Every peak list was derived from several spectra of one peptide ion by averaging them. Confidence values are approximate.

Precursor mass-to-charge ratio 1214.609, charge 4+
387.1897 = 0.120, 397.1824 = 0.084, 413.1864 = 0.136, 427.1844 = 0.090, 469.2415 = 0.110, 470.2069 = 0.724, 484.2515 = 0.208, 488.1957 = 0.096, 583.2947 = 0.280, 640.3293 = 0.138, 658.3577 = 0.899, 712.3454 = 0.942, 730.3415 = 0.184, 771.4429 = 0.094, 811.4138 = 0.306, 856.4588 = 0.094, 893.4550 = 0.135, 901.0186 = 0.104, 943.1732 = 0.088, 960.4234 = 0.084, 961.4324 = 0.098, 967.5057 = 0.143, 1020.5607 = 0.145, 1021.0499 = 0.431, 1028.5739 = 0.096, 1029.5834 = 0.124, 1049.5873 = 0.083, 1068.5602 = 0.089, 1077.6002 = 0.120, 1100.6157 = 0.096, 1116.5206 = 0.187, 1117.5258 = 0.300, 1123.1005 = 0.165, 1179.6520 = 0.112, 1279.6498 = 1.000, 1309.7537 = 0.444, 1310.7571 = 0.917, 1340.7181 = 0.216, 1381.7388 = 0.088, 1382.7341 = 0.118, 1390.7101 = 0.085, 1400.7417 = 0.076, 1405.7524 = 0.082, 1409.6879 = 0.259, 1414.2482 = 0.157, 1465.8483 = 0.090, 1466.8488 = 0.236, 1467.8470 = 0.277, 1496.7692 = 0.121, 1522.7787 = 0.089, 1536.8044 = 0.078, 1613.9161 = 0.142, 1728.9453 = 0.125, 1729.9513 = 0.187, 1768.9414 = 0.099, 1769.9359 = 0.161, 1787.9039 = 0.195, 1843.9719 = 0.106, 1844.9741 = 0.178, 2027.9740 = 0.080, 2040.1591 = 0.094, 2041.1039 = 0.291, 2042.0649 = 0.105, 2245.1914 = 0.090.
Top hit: C[Pyro-carbamidomethyl]GIVGLPNVGKSTLFN[Deamidated]ALTKAGIEAAN[Deamidated]FPFC[Carbamidomethyl]TIEPNTGVVPMPDPR, 60% / C[Pyro-carbamidomethyl]GIVGLPNVGKSTLFNALTKAGIEAAN[Deamidated]FPFC[Carbamidomethyl]TIEPN[Deamidated]TGVVPMPDPR, 10% / C[Pyro-carbamidomethyl]GIVGLPN[Deamidated]VGKSTLFN[Deamidated]ALTKAGIEAANFPFC[Carbamidomethyl]TIEPNTGVVPMPDPR, 5% / C[Pyro-carbamidomethyl]GIVGLPN[Deamidated]VGKSTLFNALTKAGIEAAN[Deamidated]FPFC[Carbamidomethyl]TIEPNTGVVPMPDPR, 5%
Protein match: Ribosome-binding ATPase YchF (ychF, P0ABU2) | Location: 5-50 | Protein's organism: Escherichia coli
Marked peaks for the leading candidate: 413.19 = b4, 469.24 = PNTGV internal, 470.21 = b5, 484.25 = y4, 583.29 = b6, 640.33 = y12²⁺, 712.35 = y6, 811.41 = y7, 856.46 = b26³⁺, 893.46 = b9, 967.51 = y9, 1068.56 = y10, 1279.65 = y12

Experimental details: Species sampled: Escherichia coli. Acquired with HCD fragmentation.